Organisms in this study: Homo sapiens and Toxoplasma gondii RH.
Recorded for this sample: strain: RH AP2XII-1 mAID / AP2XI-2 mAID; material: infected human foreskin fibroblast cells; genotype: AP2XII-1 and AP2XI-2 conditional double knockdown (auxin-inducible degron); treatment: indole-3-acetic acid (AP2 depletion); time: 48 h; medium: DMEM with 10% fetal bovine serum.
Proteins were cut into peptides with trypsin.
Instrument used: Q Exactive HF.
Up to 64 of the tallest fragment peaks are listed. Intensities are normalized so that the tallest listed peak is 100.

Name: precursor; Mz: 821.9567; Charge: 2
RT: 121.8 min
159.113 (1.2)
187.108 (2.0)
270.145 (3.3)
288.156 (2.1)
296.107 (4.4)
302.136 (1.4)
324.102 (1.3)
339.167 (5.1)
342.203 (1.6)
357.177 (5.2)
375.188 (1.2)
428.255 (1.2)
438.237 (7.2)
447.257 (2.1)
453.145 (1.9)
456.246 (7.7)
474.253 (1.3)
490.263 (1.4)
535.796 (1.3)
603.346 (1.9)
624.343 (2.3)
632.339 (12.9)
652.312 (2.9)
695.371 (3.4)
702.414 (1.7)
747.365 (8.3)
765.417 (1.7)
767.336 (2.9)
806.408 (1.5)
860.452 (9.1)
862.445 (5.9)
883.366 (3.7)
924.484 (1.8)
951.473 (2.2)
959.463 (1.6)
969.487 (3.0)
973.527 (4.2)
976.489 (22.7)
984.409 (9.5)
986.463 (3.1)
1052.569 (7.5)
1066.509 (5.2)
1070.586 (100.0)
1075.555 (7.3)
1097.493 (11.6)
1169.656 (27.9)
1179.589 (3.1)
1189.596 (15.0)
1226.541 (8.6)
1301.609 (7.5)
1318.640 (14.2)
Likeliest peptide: SVTSVVPLIDGQAQTK
Est. probability: 99%
Modifications: none
Chemical formula: C71H123N19O25
Share of listed intensity explained: 54%
Bond coverage: 10 of 15
Fragment annotation: 159.11 a(2), 187.11 b(2), 270.15 b(3)-H2O, 288.16 b(3), 342.20 internal LID, 357.18 b(4)-H2O, 375.19 b(4), 447.26 y(4), 456.25 b(5)-H2O, 474.25 b(5), 535.80 y(10)++, 632.34 y(6), 747.37 y(7), 860.45 y(8), 973.53 y(9), 1052.57 y(10)-H2O, 1070.59 y(10), 1169.66 y(11)